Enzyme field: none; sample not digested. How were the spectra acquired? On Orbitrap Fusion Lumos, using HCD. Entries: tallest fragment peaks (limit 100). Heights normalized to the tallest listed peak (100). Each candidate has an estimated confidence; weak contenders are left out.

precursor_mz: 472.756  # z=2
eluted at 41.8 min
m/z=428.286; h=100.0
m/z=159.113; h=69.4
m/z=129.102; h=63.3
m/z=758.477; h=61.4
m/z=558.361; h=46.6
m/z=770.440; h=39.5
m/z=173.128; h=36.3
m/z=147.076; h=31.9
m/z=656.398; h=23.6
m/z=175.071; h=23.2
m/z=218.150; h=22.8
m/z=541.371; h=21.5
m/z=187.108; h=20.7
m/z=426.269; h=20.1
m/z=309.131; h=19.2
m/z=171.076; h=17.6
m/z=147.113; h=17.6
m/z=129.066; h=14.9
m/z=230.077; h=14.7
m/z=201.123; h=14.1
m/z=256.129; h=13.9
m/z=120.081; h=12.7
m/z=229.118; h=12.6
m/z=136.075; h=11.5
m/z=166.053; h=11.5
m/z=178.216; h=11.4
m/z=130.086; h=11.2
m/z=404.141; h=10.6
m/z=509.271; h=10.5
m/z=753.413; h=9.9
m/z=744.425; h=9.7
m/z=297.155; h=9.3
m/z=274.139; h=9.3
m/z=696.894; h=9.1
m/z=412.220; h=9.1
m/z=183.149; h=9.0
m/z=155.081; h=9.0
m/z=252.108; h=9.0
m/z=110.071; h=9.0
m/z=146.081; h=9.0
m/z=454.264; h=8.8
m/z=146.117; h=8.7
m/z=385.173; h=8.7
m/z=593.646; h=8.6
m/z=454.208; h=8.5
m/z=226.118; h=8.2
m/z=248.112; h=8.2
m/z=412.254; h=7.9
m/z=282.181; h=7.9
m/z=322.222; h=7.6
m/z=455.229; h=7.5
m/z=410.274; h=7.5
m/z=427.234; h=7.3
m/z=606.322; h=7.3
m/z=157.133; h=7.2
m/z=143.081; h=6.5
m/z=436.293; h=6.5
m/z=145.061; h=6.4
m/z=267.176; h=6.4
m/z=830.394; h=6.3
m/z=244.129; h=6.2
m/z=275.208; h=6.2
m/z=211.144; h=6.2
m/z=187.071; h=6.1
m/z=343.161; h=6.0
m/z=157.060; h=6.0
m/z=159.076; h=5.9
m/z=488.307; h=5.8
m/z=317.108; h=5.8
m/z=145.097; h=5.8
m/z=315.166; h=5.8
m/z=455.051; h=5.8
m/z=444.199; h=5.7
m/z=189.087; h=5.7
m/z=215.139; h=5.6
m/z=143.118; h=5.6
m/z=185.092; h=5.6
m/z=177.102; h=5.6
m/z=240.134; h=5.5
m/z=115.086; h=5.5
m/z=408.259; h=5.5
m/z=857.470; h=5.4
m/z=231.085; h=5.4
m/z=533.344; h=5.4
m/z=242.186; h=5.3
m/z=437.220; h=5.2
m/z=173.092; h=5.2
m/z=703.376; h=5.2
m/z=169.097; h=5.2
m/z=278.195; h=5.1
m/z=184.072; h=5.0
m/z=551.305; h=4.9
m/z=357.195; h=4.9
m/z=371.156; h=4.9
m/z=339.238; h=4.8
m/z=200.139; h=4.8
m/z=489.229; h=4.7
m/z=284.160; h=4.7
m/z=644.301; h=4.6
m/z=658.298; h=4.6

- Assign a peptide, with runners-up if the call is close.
  1. SSNDIPIAK | 0.99

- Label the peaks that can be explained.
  {"129.102": "y1-H2O", "130.086": "y1-NH3", "147.076": "a2", "147.113": "y1", "157.060": "b2-H2O", "175.071": "b2", "200.139": "y2-H2O", "201.123": "y2-NH3", "218.150": "y2", "282.181": "internal PIA", "317.108": "internal SND", "343.161": "internal NDI", "404.141": "b4", "410.274": "y4-H2O", "428.286": "y4", "541.371": "y5", "656.398": "y6", "753.413": "y7-NH3", "770.440": "y7", "857.470": "y8"}

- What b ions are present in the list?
  b2 and b4.

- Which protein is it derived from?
  Colorectal mutant cancer protein (MCC, P23508), residues 317 to 325.